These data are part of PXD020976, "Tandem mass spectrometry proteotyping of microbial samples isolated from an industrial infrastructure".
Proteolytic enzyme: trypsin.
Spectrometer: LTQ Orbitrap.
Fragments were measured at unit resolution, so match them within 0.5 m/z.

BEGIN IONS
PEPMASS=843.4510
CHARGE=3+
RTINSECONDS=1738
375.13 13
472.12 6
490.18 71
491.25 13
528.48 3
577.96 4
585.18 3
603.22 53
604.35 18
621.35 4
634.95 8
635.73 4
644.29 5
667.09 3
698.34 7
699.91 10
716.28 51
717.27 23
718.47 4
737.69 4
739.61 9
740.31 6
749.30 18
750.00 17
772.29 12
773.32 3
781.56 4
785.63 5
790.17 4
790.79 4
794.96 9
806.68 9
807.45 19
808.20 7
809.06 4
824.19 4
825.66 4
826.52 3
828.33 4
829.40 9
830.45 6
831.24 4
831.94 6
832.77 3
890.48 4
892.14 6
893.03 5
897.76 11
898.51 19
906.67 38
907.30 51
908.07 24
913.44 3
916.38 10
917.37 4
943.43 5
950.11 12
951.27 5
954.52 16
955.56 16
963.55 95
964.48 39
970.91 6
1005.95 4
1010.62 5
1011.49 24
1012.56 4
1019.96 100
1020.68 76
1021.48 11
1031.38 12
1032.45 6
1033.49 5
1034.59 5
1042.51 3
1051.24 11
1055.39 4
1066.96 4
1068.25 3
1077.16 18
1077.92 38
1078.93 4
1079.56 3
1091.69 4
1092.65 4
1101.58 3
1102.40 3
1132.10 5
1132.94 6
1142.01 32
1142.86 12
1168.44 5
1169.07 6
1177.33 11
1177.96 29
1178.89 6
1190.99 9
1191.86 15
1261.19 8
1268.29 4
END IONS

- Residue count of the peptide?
  It contains 22 residues.

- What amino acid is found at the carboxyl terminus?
  Residue: arginine (R).

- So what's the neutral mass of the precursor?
  (m/z − 1.00728) × 3 = 2527.331 Da.

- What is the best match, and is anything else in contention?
  VQRPLNYAIVDEVDSILIDEAR, probability 99%

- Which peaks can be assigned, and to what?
  y3+ 375.13, y4+ 490.18, y4+ isotope 491.25, y5+ 603.22, y5+ isotope 604.35, y6-H2O+ 698.34, b12++ 699.91, y6+ 716.28, y6+ isotope 717.27, b13++ 749.30, b14++ 806.68, y7+ or y15++ 829.40, b16++ 907.30, y8+ 916.38, y8+ isotope 917.37, b17-H2O++ 954.52, b17++ 963.55, b18++ 1019.96, y9+ 1031.38, y9+ isotope 1032.45, b9+ 1055.39, b19++ 1077.92, b20++ 1142.01, b21++ 1177.96